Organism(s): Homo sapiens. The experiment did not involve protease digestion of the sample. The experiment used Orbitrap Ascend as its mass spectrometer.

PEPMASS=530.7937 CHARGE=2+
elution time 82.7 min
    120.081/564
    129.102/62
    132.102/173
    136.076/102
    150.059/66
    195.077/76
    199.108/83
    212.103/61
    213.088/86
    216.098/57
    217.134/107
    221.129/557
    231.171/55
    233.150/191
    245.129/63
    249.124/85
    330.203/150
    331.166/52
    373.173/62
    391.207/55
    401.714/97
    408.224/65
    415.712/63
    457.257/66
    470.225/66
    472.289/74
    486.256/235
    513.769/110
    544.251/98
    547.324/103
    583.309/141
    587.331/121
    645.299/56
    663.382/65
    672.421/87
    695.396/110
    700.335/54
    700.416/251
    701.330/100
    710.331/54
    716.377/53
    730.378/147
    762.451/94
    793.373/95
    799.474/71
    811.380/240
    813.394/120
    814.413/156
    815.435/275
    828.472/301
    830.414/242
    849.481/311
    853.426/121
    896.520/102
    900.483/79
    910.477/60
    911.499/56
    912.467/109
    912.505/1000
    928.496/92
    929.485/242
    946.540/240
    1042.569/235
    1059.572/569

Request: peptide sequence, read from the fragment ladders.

Precursor record: m/z 530.7937 | charge 2+ | neutral mass 1059.573 Da.

y ions, from the C-terminus, starting at water plus a proton (19.018):
y1 132.102: +113.084 = L/I
y2 231.171: +99.069 = V
y? 663.382: +432.211 = a gap that this step does not resolve
y? 762.451: +99.069 = V
y? 849.481: +87.030 = S
y? 946.540: +97.059 = P
Mass difference, last y ion to MH+: 114.04 = N

Stepping through the b ions from the N-terminus, beginning from a proton (1.007):
b2 212.103: +211.096 = possibly N + P
b? 830.414: +618.311 = a gap that this step does not resolve
b? 929.485: +99.071 = V
MH+ minus water minus the last b ion: 113.08 = L/I

Putting the steps together: NPSV[432.211]VL. This is not a full sequence. L = Leu or Ile.

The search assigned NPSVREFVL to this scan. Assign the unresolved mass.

432.211: REF, 432.212 by calculation
Peptide mass: 1059.571 Da (calculated).

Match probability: 0.99
What each peak is:
m/z 132.102: y1
m/z 231.171: y2
m/z 663.382: y5
m/z 762.451: y6
m/z 849.481: y7
m/z 946.540: y8
m/z 212.103: b2
m/z 830.414: b7
m/z 415.712: b7²⁺
m/z 929.485: b8
m/z 195.077: b2-NH3
m/z 813.394: b7-NH3
m/z 716.377: internal PSVREF
m/z 120.081: imm(F)